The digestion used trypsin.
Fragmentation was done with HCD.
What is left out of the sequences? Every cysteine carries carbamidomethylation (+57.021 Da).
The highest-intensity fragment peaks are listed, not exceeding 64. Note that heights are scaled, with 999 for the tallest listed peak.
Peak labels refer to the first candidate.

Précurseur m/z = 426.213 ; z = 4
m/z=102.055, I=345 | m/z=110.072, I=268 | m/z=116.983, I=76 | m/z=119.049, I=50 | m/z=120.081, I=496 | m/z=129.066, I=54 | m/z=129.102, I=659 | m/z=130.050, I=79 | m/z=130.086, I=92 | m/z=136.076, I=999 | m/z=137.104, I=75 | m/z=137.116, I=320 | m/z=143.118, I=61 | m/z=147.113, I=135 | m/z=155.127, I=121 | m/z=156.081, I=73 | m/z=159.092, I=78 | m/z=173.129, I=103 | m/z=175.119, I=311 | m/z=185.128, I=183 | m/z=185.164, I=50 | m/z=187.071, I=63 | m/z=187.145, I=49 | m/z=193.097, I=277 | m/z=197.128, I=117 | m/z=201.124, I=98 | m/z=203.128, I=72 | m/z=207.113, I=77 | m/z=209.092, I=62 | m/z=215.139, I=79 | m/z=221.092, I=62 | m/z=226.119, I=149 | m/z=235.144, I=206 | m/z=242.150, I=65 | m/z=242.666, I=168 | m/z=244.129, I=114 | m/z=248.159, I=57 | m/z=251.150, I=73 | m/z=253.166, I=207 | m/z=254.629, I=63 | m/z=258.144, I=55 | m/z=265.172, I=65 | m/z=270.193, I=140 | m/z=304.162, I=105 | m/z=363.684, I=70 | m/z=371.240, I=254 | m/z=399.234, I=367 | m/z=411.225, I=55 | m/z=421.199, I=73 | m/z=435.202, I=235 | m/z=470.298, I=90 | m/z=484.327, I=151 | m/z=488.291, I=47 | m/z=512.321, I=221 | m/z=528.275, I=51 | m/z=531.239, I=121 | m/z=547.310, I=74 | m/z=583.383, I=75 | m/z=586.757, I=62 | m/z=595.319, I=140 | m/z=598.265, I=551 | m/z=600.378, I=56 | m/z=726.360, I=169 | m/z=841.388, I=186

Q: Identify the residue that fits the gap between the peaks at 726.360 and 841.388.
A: With a residue mass of 115.027, aspartate (D) matches the gap of 115.028.

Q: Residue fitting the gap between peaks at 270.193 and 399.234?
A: The spacing of 129.041 matches glutamate (E), whose residue mass is 129.043.

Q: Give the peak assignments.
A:
- 175.119: y(1)
- 304.162: y(2)
- 435.202: y(3)
- 598.265: y(4)
- 726.360: y(5)
- 363.684: y(5)(2+)
- 841.388: y(6)
- 421.199: y(6)(2+)
- 531.239: y(8)(2+)
- 270.193: b(2)
- 399.234: b(3)
- 512.321: b(4)
- 586.757: y(9)-H2O(2+)
- 253.166: b(2)-NH3
- 371.240: a(3)
- 484.327: a(4)
- 187.071: internal EG
- 193.097: internal GY-CO
- 221.092: internal GY
- 244.129: internal DK
- 528.275: internal RELE
- 102.055: imm(E)
- 136.076: imm(Y)

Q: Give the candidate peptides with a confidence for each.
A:
#1 LRELEGYDKYMER | very strong

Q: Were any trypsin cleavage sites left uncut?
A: Uncut after R2 and K9; total 2.

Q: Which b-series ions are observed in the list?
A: b2, b3 and b4.